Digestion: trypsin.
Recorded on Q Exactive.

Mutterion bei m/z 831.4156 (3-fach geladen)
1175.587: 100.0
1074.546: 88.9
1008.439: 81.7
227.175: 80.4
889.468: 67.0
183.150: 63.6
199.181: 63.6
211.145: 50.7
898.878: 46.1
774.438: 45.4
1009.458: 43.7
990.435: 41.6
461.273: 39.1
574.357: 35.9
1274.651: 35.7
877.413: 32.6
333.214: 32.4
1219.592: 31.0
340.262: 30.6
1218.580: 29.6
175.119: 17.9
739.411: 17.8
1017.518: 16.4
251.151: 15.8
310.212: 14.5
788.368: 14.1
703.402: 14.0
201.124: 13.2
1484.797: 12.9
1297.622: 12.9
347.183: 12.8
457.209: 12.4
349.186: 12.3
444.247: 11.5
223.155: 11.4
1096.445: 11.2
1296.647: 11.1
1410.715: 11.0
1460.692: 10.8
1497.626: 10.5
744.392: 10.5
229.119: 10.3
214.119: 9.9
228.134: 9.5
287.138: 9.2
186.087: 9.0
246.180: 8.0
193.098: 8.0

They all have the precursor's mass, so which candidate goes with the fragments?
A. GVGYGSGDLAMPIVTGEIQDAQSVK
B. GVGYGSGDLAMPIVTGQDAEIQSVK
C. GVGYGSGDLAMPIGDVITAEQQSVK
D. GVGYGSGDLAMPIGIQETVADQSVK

B (GVGYGSGDLAMPIVTGQDAEIQSVK). Matched b and y ions stand at 12 for A, 16 for B, 9 for C and 9 for D.

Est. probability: 0.99
Assigned peaks:
183.150 internal PI-CO
186.087 internal GQ
201.124 internal VT
211.145 internal PI
214.119 b(3)
229.119 internal DL
246.180 y(2)
310.212 internal PIV
333.214 y(3)
444.247 y(4)-NH3
461.273 y(4)
574.357 y(5)
703.402 y(6)
774.438 y(7)
788.368 b(9)-H2O
877.413 b(10)
889.468 y(8)
990.435 b(11)-H2O
1008.439 b(11)
1017.518 y(9)
1074.546 y(10)
1175.587 y(11)
1218.580 b(13)
1219.592 b(13) isotope
1274.651 y(12)
1484.797 y(14)